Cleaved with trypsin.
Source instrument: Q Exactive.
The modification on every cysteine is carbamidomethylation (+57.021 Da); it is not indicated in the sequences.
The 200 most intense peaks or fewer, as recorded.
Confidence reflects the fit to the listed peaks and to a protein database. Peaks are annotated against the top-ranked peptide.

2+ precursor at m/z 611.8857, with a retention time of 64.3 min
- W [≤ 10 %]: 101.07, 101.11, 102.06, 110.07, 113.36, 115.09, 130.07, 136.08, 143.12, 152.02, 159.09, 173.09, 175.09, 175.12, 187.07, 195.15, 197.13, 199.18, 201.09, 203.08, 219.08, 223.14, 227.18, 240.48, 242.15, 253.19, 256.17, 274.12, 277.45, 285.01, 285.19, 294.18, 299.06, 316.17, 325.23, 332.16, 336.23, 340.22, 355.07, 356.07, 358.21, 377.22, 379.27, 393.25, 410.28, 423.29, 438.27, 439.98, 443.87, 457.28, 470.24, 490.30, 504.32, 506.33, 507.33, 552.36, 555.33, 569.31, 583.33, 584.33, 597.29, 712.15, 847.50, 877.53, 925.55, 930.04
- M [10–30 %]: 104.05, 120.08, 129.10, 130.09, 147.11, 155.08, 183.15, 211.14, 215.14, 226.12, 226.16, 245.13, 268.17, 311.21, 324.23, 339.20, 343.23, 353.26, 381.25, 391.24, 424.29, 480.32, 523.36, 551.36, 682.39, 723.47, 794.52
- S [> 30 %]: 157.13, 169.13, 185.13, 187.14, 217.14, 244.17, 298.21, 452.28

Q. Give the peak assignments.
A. b2 185.13, a2 157.13, y2 244.17, b3 298.21, y1-H2O 129.10, y8 794.52, y1 147.11, internal PLL 324.23, y7 723.47, internal GPLL 381.25, internal GPL 268.17, internal AGPL 339.20, y3 343.23, y1-NH3 130.09, y2-H2O 226.16, M immonium 104.05, internal AGP 226.12, y9 925.55, internal PLLV 423.29, internal LMA 316.17, K immonium 101.11, y3-H2O 325.23

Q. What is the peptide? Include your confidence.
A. ALLMAGPLLVPK
Confidence: 99%